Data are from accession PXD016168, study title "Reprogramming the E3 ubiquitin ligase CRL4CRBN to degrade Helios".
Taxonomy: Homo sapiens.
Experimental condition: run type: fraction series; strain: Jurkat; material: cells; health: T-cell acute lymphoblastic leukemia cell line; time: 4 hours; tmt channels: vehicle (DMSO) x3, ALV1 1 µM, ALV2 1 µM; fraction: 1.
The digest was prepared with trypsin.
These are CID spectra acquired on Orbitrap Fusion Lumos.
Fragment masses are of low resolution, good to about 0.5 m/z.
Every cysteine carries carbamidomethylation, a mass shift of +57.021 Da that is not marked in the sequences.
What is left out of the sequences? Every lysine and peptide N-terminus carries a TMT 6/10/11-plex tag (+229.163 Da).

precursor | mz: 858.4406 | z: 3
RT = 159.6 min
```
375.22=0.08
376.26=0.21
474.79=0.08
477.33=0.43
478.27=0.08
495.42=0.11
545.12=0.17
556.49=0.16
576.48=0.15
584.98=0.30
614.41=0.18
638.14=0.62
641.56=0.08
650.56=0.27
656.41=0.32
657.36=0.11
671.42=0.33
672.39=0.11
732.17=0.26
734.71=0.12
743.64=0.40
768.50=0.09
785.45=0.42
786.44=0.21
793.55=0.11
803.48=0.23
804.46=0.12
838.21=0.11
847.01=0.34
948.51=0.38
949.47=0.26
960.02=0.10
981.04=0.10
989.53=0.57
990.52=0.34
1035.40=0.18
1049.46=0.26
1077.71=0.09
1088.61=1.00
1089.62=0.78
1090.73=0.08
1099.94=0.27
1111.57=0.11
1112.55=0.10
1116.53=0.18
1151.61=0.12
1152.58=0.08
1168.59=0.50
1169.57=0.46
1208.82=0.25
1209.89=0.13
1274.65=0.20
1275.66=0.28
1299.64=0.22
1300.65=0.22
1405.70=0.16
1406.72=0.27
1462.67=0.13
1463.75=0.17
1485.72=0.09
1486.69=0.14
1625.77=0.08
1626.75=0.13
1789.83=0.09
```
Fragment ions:
y1 +K 376.26
y2 +T 477.33
y3 +H 614.41
y4 +G 671.42
y5 +N 785.45
y6 +Y 948.51
y6++ 474.79
y7 +Y 1111.57
y7++ 556.49
y8 +G 1168.59
y8++ 584.98
y9 +M 1299.64
y9++ 650.56
y10 +W 1485.72
y10++ 743.64
y18++ 1116.53
b5 656.41
b6 +F 803.48
b8 +GE 989.53
b8++ 495.42
b9 +V 1088.61
b9++ 545.12
b10 +W 1274.65
b10++ 638.14
b11 +M 1405.70
b12 +G 1462.67
b12++ 732.17
b13 +Y 1625.77
b17++ 1049.46
b18++ +T 1099.94
y5-NH3 768.50
y8-NH3 1151.61
y9-H2O++ 641.56
y2 iso1 478.27
b5 iso1 657.36
y4 iso1 672.39
b6 iso1 804.46
y6 iso1 949.47
b8 iso1 990.52
b9 iso1 1089.62
y8-NH3 iso1 1152.58
y8 iso1 1169.57
y9 iso1 1300.65
Ranking:
- LGAGQFGEVWMGYYNGHTK, 99%
Monoisotopic mass: 2572.2939 Da | Explained intensity: 78% | Backbone bonds with an ion: 14 of 18 | From protein: Tyrosine-protein kinase Lck (LCK, P06239) | Residues: 251-269 | Protein's organism: Homo sapiens